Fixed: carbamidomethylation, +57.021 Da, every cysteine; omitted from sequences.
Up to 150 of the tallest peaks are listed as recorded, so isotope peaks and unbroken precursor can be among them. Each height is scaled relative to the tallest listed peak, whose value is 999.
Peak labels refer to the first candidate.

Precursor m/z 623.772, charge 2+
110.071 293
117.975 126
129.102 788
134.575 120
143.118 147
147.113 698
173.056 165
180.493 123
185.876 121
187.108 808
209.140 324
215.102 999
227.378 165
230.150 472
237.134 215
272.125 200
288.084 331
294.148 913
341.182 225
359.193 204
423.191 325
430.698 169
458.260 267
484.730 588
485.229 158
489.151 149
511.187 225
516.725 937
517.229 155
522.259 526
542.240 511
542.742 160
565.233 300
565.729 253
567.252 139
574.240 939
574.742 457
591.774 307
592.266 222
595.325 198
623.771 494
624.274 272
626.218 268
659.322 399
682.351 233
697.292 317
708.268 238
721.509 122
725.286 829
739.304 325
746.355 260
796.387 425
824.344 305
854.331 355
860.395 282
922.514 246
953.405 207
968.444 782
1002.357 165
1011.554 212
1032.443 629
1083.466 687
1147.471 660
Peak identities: 147.11 -> y1 +K, 294.15 -> y2 +M(+15.99), 423.19 -> y3 +E, 522.26 -> y4 +V, 659.32 -> y5 +H, 746.36 -> y6 +S, 860.40 -> y7 +N, 430.70 -> y7^2, 1032.44 -> y9 +GD, 516.73 -> y9^2, 1147.47 -> y10 +D, 574.24 -> y10^2, 215.10 -> b2 +VD, 272.13 -> b3 +G, 725.29 -> b7, 824.34 -> b8 +V, 953.41 -> b9 +E, 129.10 -> y1-H2O, 230.15 -> y2-CH4SO, 359.19 -> y3-CH4SO, 458.26 -> y4-CH4SO, 682.35 -> y6-CH4SO, 968.44 -> y9-CH4SO, 1083.47 -> y10-CH4SO, 542.24 -> y10-CH4SO^2, 565.23 -> y10-H2O^2, 708.27 -> b7-NH3, 187.11 -> a2, 697.29 -> a7, 591.77 -> precursor-CH4SO^2, 623.77 -> precursor^2, 173.06 -> internal DG, 209.14 -> internal HV-CO, 237.13 -> internal HV, 288.08 -> internal DGD, 110.07 -> immonium H, 517.23 -> y9^2+i, 542.74 -> y10-CH4SO^2+i, 574.74 -> y10^2+i, 624.27 -> precursor^2+i
First choice: VDGDNSHVEM(+15.99)K
Certainty: 99%
Modified residues: oxidation on M10
Formula: C49H79N15O21S
Calculated monoisotopic mass: 1245.5296 Da
Bond coverage: 10 of 10
Measured neutral mass: 1245.529 Da
Peptide ends: one end was not made by the enzyme

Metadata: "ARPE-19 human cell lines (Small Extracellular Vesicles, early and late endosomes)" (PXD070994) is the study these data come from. Sample: Homo sapiens. Experimental condition: strain: ARPE-19; material: late endosomes; genotype: wild type. Proteolysis: trypsin. Spectra from Q Exactive HF.